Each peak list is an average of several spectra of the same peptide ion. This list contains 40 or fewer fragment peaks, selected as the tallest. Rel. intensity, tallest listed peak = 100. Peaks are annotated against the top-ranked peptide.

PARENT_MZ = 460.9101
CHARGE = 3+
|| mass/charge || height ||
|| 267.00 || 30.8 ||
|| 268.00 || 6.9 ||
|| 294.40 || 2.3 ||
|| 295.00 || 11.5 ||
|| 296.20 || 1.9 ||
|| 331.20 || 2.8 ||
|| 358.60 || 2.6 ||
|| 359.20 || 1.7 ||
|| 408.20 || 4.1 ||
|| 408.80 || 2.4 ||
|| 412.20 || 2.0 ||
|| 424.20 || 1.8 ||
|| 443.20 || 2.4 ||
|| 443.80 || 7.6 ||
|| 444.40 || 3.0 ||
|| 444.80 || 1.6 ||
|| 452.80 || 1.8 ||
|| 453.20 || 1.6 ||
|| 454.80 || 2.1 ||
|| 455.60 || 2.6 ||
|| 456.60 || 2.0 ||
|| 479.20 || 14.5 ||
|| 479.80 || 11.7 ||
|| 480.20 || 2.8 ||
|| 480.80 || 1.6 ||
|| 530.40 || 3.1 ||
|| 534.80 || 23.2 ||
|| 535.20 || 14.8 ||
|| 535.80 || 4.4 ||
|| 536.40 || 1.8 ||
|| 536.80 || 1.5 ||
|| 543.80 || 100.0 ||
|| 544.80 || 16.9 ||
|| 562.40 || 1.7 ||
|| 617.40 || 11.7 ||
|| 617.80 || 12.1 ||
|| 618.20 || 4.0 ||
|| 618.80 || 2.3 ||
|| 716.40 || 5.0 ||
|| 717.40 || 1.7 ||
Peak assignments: y3+ +PSK 331.20 | y5+ +AK 530.40 | y7+ +GE 716.40 | y8++ +V 408.20 | y9++ +A 443.80 | y10++ +A 479.20 | y11++ +E 543.80 | y12++ +F 617.40 | b2+ +FF 295.00 | y11-H2O++ 534.80 | a2+ 267.00 | y7+ iso1 717.40
Call: FFEAAVGEAKPSK
ID confidence: very high
Alternatives: none in contention
Modifications: none
Chemical formula: C64H97N15O19
Residues whose order the peaks leave open: G7-E8, A9-K10, P11-K13

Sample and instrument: Species sampled: Danio rerio. Ion dissociation was performed by CID. The fragment scans are low resolution (about ±0.5 m/z).